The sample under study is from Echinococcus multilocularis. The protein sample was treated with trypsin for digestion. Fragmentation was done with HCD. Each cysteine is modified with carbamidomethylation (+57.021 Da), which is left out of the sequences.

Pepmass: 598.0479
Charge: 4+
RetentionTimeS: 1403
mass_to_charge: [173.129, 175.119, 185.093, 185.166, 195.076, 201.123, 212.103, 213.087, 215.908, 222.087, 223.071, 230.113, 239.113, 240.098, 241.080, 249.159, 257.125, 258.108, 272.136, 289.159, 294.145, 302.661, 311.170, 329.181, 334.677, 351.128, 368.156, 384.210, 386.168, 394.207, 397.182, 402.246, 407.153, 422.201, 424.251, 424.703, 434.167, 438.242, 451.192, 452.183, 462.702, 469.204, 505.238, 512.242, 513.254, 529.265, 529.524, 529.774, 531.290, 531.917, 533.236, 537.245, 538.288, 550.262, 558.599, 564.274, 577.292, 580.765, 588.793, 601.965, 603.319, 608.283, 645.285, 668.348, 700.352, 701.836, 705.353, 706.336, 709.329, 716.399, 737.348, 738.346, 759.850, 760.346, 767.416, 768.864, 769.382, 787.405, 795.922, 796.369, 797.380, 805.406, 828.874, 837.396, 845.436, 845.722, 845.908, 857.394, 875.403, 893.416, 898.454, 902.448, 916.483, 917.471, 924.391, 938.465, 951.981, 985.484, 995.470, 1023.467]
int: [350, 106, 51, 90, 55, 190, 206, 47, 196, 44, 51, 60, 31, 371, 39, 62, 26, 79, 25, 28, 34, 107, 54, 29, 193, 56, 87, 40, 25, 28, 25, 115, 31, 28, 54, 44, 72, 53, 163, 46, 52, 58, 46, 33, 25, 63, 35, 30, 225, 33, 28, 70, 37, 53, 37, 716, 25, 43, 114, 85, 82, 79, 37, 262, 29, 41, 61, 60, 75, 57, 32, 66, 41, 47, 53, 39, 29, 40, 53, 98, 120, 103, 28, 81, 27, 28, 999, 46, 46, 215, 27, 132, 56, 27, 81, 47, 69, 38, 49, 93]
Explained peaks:
| m/z | ion |
|---|---|
| 175.119 | y1 |
| 289.159 | y2 |
| 402.246 | y3 |
| 531.290 | y4 |
| 668.348 | y5 |
| 334.677 | y5²⁺ |
| 767.416 | y6 |
| 384.210 | y6²⁺ |
| 898.454 | y7 |
| 985.484 | y8 |
| 768.864 | y12²⁺ |
| 797.380 | y13²⁺ |
| 531.917 | y13³⁺ |
| 845.908 | y14²⁺ |
| 564.274 | y14³⁺ |
| 902.448 | y15²⁺ |
| 601.965 | y15³⁺ |
| 951.981 | y16²⁺ |
| 258.108 | b2 |
| 386.168 | b3 |
| 272.136 | y2-NH3 |
| 837.396 | y14-NH3²⁺ |
| 240.098 | b2-H2O |
| 241.080 | b2-NH3 |
| 368.156 | b3-H2O |
| 469.204 | b4-H2O |
| 737.348 | b13-H2O²⁺ |
| 230.113 | a2 |
| 173.129 | internal-TV-CO |
| 201.123 | internal-TV |
| 257.125 | internal-QQ |
| 311.170 | internal-QTV-H2O |
| 329.181 | internal-QTV |
Peptide call: EQQTVIPGHREESMVHELNR
Match confidence: 0.99
Lower-ranked matches: none
Formula: C99H161N33O34S
Precursor mass error: +0.9 ppm
Cleavages seen: 15 of 19
Protein's organism: Echinococcus multilocularis
Precursor neutral mass: 2388.162 Da
Residues the ladder does not order: E1-Q2, H9-E12
Likely interfering peptide: LYKLDDGPPSTATCTR, 3+, precursor 598.96. Ions: y4 537.245, y5 608.283, y6 709.329, b7 805.406, y8 893.416